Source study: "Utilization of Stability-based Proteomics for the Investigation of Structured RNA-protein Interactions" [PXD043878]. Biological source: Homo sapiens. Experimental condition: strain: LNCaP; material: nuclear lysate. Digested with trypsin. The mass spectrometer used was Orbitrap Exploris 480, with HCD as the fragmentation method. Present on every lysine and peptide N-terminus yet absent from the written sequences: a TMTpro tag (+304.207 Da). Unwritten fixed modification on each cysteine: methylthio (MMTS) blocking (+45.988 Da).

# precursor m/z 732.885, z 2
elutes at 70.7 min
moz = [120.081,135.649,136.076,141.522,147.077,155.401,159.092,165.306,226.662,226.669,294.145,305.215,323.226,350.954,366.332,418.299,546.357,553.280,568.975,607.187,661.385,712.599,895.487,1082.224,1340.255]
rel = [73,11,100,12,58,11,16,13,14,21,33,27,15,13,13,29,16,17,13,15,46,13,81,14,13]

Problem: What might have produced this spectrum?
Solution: LQDAYYIFQ
ID confidence: 0.99

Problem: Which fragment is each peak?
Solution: imm F at 120.081 | imm Y at 136.076 | y(1) at 147.077 | y(2) at 294.145 | tag ion at 305.215 | b(1) at 418.299 | b(2) at 546.357 | b(3) at 661.385 | b(5) at 895.487

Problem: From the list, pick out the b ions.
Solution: b1, b2, b3 and b5.

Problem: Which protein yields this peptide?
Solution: Coatomer subunit epsilon (COPE, O14579), residues 198 to 206.

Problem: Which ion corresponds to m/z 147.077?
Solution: Peak at m/z 147.077, assigned y(1): the last residue (Q), charge 1+.

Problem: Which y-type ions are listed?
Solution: y1 and y2.